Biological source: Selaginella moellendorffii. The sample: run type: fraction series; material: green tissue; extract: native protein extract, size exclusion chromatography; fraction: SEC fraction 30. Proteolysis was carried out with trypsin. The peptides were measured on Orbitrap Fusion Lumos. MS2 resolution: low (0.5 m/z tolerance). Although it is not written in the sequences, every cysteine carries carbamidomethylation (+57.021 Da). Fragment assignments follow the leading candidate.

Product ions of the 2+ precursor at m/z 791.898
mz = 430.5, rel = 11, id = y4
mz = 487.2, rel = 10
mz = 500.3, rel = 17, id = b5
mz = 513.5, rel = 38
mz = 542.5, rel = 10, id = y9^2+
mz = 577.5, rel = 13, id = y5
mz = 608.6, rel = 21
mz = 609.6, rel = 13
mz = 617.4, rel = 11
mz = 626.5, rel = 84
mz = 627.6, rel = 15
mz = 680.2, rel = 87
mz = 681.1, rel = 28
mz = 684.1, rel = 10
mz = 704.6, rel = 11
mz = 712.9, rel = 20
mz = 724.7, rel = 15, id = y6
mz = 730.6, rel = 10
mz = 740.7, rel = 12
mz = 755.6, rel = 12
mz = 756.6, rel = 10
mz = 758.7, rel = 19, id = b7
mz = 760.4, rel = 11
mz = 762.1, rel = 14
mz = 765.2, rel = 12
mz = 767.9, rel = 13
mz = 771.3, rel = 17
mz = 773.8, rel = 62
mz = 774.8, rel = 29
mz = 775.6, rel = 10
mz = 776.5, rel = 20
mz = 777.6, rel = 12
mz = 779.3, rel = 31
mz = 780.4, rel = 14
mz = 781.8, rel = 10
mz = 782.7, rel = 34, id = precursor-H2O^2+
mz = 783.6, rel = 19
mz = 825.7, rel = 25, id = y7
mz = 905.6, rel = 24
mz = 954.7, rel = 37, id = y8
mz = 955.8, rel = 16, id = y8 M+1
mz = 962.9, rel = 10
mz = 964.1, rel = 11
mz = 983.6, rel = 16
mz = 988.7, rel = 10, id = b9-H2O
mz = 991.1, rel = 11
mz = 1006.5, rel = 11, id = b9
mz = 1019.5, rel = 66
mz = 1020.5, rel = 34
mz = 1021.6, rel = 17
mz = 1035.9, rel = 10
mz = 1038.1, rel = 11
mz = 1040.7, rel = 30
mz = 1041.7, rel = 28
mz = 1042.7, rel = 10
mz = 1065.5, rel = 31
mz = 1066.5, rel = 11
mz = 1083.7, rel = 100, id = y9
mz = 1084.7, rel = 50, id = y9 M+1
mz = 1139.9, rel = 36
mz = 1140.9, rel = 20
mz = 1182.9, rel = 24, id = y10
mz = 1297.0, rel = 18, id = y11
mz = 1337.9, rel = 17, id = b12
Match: TGQNVEETFFAIAR - secure
PTMs: none; Monoisotopic mass: 1581.7787 Da; Measured neutral mass: 1581.781 Da